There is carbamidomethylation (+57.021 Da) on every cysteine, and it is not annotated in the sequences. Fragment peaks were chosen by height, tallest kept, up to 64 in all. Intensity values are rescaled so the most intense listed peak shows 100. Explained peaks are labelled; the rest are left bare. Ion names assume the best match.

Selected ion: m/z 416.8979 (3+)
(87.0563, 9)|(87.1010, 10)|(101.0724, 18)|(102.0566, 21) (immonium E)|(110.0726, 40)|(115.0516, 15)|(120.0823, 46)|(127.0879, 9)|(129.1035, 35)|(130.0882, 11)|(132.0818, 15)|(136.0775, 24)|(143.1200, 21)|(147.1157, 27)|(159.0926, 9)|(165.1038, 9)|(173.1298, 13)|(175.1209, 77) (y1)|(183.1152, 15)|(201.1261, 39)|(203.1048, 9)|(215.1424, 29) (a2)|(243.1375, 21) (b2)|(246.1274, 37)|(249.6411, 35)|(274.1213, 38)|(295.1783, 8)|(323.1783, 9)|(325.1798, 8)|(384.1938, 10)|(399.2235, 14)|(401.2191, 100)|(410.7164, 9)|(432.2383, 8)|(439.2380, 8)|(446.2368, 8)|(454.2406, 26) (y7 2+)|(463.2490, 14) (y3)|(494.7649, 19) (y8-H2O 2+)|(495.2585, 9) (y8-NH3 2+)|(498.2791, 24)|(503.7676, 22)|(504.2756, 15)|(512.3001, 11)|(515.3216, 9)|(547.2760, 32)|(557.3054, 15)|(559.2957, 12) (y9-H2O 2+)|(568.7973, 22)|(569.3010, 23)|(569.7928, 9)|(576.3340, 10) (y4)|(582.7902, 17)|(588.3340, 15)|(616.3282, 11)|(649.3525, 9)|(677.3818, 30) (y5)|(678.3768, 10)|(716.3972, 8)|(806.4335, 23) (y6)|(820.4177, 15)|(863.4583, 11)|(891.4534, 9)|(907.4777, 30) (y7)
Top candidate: IEVTETICKR
ID confidence: 99%
Monoisotopic mass: 1247.6544 Da | Precursor mass error: +14.0 ppm | Matched intensity: 25% | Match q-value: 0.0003 | Taxon: Homo sapiens | Precursor neutral mass: 1247.672 Da | Order not shown by the fragments: I1-E2, C8-K9

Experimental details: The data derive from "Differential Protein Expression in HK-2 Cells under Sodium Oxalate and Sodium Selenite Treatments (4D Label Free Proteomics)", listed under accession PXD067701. Organism of origin: Homo sapiens. The sample: strain: HK-2; material: cells. Proteins were cut into peptides with trypsin. Spectra were recorded on Q Exactive using HCD fragmentation.